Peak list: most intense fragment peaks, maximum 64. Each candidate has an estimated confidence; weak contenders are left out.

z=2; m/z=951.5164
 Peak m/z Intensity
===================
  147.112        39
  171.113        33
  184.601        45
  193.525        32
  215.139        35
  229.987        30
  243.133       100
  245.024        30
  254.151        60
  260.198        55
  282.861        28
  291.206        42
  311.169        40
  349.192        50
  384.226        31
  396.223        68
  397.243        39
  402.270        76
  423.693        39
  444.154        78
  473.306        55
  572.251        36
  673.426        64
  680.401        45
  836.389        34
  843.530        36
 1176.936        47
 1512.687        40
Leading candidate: LGGTMDEILEAVTVAAALK (highly likely, 90%)
Elemental formula: C83H144N20O28S
Precursor error: +0.1 ppm
Explained intensity: 31%
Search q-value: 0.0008
From protein: Alkylhydroperoxidase AhpD family core domain protein (BG04_5287, A0A0B6AR69)
Protein's organism: Priestia megaterium
Measured neutral mass: 1901.018 Da
Peak annotations: 402.270 = y(4), 673.426 = y(7), 260.198 = y(2), 473.306 = y(5), 311.169 = b(4)-H2O, 147.112 = y(1), 843.530 = y(9), 171.113 = b(2)

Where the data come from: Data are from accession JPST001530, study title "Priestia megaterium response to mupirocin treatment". Organism(s): Priestia megaterium NBRC 15308 = ATCC 14581. The study examines the expression of two isoleucyl-tRNA synthetase genes (ileS1, constitutive; ileS2, stress-induced and conferring mupirocin resistance) in Priestia megaterium. Cells were grown under control conditions and with mupirocin, and their proteomes were analysed. Sample details: strain: NBRC 15308 (ATCC 14581). Enzyme: trypsin. Recorded on Q Exactive.